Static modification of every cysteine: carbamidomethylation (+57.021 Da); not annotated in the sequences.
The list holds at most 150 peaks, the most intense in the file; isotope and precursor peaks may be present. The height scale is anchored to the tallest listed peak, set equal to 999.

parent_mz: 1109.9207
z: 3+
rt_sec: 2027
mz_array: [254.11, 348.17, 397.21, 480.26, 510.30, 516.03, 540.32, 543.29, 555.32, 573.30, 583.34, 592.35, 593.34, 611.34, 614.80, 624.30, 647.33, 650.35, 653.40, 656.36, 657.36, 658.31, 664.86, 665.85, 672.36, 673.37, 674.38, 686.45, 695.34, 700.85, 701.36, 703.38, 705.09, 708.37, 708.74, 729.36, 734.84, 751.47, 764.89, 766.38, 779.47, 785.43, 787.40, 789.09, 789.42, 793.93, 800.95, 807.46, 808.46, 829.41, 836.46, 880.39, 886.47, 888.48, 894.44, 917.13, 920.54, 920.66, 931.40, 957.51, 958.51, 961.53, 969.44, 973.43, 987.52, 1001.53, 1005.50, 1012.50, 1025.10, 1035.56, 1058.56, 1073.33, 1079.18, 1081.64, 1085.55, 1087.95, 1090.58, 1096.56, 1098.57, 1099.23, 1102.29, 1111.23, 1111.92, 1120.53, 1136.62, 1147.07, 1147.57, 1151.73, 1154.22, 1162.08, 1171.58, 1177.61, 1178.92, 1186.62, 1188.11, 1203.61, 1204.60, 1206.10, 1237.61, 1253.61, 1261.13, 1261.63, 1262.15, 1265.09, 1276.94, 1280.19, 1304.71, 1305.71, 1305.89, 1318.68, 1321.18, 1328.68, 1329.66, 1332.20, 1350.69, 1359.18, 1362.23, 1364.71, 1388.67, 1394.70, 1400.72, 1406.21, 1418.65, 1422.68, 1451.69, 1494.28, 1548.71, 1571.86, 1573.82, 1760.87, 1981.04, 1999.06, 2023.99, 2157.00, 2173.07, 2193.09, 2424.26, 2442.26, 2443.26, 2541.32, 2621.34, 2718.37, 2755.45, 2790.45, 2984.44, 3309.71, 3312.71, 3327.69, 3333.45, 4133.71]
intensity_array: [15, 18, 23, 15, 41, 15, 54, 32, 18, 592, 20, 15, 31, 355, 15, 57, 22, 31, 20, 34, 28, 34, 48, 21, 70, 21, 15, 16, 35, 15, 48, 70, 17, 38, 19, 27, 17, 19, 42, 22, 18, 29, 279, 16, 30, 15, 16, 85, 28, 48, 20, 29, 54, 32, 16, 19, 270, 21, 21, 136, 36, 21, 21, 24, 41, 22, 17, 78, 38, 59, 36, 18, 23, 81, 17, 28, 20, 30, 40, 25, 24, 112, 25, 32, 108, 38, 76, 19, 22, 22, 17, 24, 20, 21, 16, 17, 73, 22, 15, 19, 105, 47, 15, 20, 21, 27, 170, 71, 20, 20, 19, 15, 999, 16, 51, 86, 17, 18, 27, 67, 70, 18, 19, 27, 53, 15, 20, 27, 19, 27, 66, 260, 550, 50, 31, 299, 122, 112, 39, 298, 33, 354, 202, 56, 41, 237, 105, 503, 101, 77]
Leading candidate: TLEPVAPVIDTPAPPATEQAPSSTAVDVPDSVR
Posterior probability: 90%
Next best: n/a
Modified residues: none
Formula: C145H235N37O52
Calculated mass: 3326.6882 Da
Explained intensity: 63%
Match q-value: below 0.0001
Precursor neutral mass: 3326.740 Da
Matched peaks:
397.21 → int EPVA
573.30 → y5
583.34 → a6
593.34 → b6-H2O
611.34 → b6
624.30 → int PPATEQ
672.36 → y6
700.85 → y14^2
764.89 → y15^2
779.47 → a8
787.40 → y7
807.46 → b8
808.46 → b8 isotope
829.41 → y16^2
886.47 → y8
920.54 → b9
957.51 → y9
958.51 → y9 isotope
1012.50 → y20^2
1035.56 → b10
1058.56 → y10
1096.56 → y22^2
1136.62 → b11
1147.07 → y23^2
1147.57 → y23^2 isotope
1204.60 → y24^2
1261.13 → y25^2
1261.63 → y25^2 isotope
1304.71 → b13
1305.71 → b13 isotope
1329.66 → y13
1350.69 → y27-NH3^2
1359.18 → y27^2
1394.70 → y28^2
1400.72 → y14
1981.04 → b20-H2O
1999.06 → b20
2023.99 → y20
2424.26 → b25-H2O
2442.26 → b25
2443.26 → b25 isotope
2541.32 → b26
2755.45 → b28
3327.69 → p

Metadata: In terms of species, the sample is from Phytophthora nicotianae. Recorded for this sample: material: zoospore flagella membrane fraction; time: zoospore stage; medium: V8 liquid medium, then 2% water agar for 7 days, zoospores released in water; extract: membrane-enriched (Mem-PER), SDS-PAGE gel band in-gel tryptic digest. Digestion: trypsin. Acquisition instrument: timsTOF Pro.